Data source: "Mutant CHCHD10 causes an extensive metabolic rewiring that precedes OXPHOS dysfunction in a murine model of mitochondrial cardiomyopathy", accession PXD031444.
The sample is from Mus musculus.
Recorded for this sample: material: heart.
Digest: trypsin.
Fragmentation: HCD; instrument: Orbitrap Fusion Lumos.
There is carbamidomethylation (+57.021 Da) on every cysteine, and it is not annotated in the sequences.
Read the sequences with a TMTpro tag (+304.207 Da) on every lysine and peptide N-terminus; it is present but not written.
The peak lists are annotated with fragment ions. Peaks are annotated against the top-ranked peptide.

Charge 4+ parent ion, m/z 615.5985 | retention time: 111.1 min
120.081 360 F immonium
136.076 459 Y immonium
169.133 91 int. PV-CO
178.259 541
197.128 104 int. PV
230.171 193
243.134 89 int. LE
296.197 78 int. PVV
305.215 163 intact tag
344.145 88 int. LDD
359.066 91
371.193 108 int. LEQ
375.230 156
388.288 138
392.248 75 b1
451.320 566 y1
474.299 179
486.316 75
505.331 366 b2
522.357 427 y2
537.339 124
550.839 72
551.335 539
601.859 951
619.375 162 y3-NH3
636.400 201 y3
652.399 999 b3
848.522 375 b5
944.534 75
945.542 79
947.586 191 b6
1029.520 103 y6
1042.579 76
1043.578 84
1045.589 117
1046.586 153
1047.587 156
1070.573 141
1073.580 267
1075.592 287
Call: SLFPVVLEQLDDYNAK [0.99]
Modifications: only the fixed ones | Elemental formula: C101[13C]14H181N21[15N]4O33 | Calculated mass: 2458.3605 Da | Bonds covered: 9 of 15 | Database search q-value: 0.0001 | Source protein: Laminin subunit alpha-4 (Lama4, P97927) | Location: 462-477 | Protein's organism: Mus musculus | Neutral mass: 2458.365 Da